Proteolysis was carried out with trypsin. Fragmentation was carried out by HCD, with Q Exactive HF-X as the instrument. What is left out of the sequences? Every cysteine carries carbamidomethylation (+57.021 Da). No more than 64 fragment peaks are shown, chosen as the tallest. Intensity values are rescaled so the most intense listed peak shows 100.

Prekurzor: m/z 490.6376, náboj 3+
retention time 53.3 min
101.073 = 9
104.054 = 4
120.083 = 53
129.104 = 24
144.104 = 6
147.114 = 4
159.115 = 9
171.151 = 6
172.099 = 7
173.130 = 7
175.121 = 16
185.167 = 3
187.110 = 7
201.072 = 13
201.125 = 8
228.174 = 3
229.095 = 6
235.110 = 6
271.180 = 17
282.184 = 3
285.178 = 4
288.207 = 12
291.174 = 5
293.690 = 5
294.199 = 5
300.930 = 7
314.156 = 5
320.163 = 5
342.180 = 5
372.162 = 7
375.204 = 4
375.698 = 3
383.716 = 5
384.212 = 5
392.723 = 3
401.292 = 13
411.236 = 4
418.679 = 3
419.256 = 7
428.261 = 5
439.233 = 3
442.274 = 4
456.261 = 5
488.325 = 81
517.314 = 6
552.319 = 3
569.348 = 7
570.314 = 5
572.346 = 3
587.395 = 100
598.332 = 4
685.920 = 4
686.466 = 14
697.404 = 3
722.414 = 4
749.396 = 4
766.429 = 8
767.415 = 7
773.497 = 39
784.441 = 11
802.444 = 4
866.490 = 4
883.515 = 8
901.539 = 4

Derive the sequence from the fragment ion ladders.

The neutral mass is 1468.891 Da for the 3+ precursor at m/z 490.6376.

y-ion series, C-terminus onward, starting at 19.018 (water plus a proton):
y1 175.121: +156.103 = R
y2 288.207: +113.086 = L/I
y3 401.292: +113.085 = L/I
y4 488.325: +87.033 = S
y5 587.395: +99.070 = V
y6 686.466: +99.071 = V
y7 773.497: +87.031 = S
Step from the last y ion to MH+: 696.40 = residues not identified by this step

b ions: N-terminus first, starting mass one proton (1.007):
b2 228.174: +227.167 = maybe K + V; order not shown
b4 456.261: +228.087 = maybe M + P, or N + N; order not shown
b5 569.348: +113.087 = L/I
b6 697.404: +128.056 = Q
b7 784.441: +87.037 = S
b8 883.515: +99.074 = V

Putting the steps together: <227.167><228.087>LQSVVSLLR. This is not a full sequence. Any L could be I.

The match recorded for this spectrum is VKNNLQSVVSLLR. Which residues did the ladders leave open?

227.167 = VK (calculated 227.163)
228.087 = NN (calculated 228.086)
The peptide's calculated mass is 1468.873 Da.

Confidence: near certain
Ions assigned:
* 175.121 = y1 +R
* 288.207 = y2 +L
* 401.292 = y3 +L
* 488.325 = y4 +S
* 587.395 = y5 +V
* 294.199 = y5^2
* 686.466 = y6 +V
* 773.497 = y7 +S
* 685.920 = y12^2
* 228.174 = b2 +VK
* 456.261 = b4 +NN
* 569.348 = b5 +L
* 285.178 = b5^2
* 697.404 = b6 +Q
* 784.441 = b7 +S
* 392.723 = b7^2
* 883.515 = b8 +V
* 271.180 = y2-17
* 442.274 = y8-18^2
* 439.233 = b4-17
* 552.319 = b5-17
* 766.429 = b7-18
* 767.415 = b7-17
* 383.716 = b7-18^2
* 384.212 = b7-17^2
* 866.490 = b8-17
* 159.115 = internal-SV-28
* 173.130 = internal-SL-28
* 187.110 = internal-SV
* 201.125 = internal-SL
* 229.095 = internal-NN
* 342.180 = internal-NNL
* 101.073 = imm(Q)